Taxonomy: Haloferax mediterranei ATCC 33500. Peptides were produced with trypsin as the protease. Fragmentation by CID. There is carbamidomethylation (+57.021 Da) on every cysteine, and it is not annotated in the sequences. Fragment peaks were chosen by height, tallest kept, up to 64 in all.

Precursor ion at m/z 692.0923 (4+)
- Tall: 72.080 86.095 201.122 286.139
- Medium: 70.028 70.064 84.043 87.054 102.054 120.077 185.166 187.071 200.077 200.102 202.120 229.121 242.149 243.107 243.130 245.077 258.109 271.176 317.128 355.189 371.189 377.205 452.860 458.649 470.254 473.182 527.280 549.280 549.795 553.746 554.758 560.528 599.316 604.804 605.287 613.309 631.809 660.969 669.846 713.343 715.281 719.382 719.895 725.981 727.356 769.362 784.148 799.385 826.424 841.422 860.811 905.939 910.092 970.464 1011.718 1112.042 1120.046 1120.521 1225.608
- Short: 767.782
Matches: {"DLGAAVDALEEDEVIQNALGEHVTEK": "99%"}
Mods: none | Molecular formula: C117H189N31O46 | Monoisotopic mass: 2764.3403 Da | Explained intensity: 64% | Bonds covered: 13 of 25 | Source protein: Glutamine synthetase 3 (glnA3, I3R176) | Neutral mass: 2764.340 Da
Ions assigned: V immonium 72.080 | a(2) 201.122 | L/I immonium 86.095 | b(3) 286.139 | E immonium 102.054 | b(2) 229.121 | y(11)-17(2+) 604.804 | ED internal 245.077 | y(12)(2+) 669.846 | y(17)(2+) 970.464 | y(11)(2+) 613.309 | b(8) 713.343 | y(3) 377.205 | y(13)(2+) 719.382 | y(15)(2+) 841.422 | LE internal 243.130 | E-18 immonium 84.043 | y(16)(2+) 905.939 | GAA internal 200.102 | y(10)(2+) 549.280 | b(9) 826.424 | ALGE internal 371.189 | y(11) 1225.608 | y(20)(2+) 1120.046 | b(6) 527.280 | y(7) 799.385 | DA internal 187.071 | EDEV internal 473.182 | IQ internal 242.149 | QN internal 243.107 | N immonium 87.054